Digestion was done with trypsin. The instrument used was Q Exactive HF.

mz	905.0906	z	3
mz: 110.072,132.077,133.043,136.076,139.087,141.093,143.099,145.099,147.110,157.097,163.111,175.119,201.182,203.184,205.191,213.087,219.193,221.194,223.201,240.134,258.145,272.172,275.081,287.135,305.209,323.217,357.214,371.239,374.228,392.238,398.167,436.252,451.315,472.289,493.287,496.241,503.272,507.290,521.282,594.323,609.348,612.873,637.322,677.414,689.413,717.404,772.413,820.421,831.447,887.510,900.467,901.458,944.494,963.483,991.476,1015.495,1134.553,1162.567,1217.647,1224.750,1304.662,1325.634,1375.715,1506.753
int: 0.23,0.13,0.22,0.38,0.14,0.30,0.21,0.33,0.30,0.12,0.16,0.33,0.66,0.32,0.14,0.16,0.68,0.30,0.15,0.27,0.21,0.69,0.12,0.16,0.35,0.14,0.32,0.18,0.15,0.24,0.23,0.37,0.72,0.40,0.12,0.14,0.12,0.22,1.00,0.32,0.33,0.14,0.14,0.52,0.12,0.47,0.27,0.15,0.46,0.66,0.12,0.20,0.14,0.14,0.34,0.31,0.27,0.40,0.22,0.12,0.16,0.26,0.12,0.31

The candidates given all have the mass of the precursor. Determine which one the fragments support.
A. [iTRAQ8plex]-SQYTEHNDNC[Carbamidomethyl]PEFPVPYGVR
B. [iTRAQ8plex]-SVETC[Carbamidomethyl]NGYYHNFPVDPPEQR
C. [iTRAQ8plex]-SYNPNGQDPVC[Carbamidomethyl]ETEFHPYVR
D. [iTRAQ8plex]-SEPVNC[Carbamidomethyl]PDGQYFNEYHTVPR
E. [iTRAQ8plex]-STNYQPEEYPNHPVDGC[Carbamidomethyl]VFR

Candidate D.

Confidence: almost certain
Annotation: 175.119 y1+ | 272.172 y2+ | 371.239 y3+ | 472.289 y4+ | 609.348 y5+ | 772.413 y6+ | 901.458 y7+ | 1015.495 y8+ | 1162.567 y9+ | 1325.634 y10+ | 392.238 b1+ | 521.282 b2+ | 717.404 b4+ | 831.447 b5+ | 991.476 b6+ | 503.272 b2-H2O+ | 493.287 a2+ | 689.413 a4+ | 963.483 a6+ | 398.167 int PDGQ | 110.072 immonium H | 133.043 immonium C(cam) | 136.076 immonium Y